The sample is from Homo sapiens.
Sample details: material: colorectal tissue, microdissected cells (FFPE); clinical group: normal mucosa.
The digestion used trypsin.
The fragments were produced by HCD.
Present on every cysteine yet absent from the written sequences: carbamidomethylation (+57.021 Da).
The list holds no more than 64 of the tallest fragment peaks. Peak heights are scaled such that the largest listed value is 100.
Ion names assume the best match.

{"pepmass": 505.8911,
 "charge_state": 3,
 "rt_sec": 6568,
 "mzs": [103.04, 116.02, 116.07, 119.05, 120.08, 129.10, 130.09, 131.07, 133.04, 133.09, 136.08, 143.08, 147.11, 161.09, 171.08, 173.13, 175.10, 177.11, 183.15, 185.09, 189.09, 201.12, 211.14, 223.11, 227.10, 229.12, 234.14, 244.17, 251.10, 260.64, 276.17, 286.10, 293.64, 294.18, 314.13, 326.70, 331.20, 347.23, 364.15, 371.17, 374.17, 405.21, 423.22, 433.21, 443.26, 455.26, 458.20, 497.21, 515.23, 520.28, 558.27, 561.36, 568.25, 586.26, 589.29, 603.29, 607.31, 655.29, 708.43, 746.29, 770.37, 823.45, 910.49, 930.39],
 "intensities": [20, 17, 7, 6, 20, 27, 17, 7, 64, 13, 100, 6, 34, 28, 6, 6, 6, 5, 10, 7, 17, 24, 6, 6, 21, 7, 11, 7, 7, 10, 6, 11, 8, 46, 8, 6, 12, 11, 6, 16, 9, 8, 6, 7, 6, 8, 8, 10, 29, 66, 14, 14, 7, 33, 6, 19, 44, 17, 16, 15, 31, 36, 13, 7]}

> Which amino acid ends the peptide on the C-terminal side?
Lysine, K.

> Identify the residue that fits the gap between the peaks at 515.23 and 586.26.
A gap of 71.03 fits alanine (A), residue mass 71.04.

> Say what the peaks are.
147.11 = y1 +K, 294.18 = y2 +F, 423.22 = y3 +E, 520.28 = y4 +P, 260.64 = y4(2+), 607.31 = y5 +S, 770.37 = y6 +Y, 930.39 = y7 +C, 371.17 = b3 +CPL, 458.20 = b4 +S, 515.23 = b5 +G, 586.26 = b6 +A, 746.29 = b7 +C, 129.10 = y1-H2O, 130.09 = y1-NH3, 276.17 = y2-H2O, 405.21 = y3-H2O, 589.29 = y5-H2O, 568.25 = b6-H2O, 133.04 = a1, 558.27 = a6, 173.13 = int. LS-CO, 183.15 = int. PL-CO, 185.09 = int. SP, 201.12 = int. LS, 211.14 = int. PL, 223.11 = int. YS-CO, 227.10 = int. PE, 251.10 = int. YS, 314.13 = int. SPE, 374.17 = int. PEF, 120.08 = immonium F, 136.08 = immonium Y

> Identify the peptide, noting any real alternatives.
CPLSGACYSPEFK
Conf.: high
Other possibilities: none

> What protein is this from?
Coatomer subunit alpha (COPA, P53621), residues 1185 to 1197.